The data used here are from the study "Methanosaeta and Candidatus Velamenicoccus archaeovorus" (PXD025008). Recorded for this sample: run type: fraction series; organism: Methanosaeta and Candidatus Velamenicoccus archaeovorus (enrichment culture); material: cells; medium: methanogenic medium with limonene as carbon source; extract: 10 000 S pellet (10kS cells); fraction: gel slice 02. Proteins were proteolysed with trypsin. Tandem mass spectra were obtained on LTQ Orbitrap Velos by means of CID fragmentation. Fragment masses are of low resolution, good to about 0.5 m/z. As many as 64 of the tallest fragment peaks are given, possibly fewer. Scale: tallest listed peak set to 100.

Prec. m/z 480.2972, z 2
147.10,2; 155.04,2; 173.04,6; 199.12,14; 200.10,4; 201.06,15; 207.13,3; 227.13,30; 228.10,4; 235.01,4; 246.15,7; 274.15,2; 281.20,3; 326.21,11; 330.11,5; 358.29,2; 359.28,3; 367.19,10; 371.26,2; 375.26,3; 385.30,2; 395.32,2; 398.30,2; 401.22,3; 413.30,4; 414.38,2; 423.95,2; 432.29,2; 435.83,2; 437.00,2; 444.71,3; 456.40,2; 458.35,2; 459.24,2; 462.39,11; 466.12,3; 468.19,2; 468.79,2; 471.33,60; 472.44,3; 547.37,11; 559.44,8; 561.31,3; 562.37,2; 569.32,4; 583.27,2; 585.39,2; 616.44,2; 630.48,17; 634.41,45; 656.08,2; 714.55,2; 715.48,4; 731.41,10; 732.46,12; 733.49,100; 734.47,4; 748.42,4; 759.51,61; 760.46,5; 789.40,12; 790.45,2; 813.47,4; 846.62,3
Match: ILVSATTVR
Match confidence: near certain
Modified residues: none
Theoretical neutral mass: 958.5811 Da
Mass error: -1.3 ppm
Explained intensity: 55%
Backbone bonds with an ion: 5 of 8
Ion assignments: 733.49 -> y7; 471.33 -> precursor-H2O 2+; 634.41 -> y6; 227.13 -> b2; 199.12 -> a2; 326.21 -> b3; 547.37 -> y5; 367.19 -> y7 2+; 734.47 -> y7 M+1; 413.30 -> b4; 715.48 -> y7-H2O; 846.62 -> y8; 375.26 -> y3; 459.24 -> y4-NH3; 395.32 -> b4-H2O; 616.44 -> y6-H2O; 458.35 -> y4-H2O; 585.39 -> b6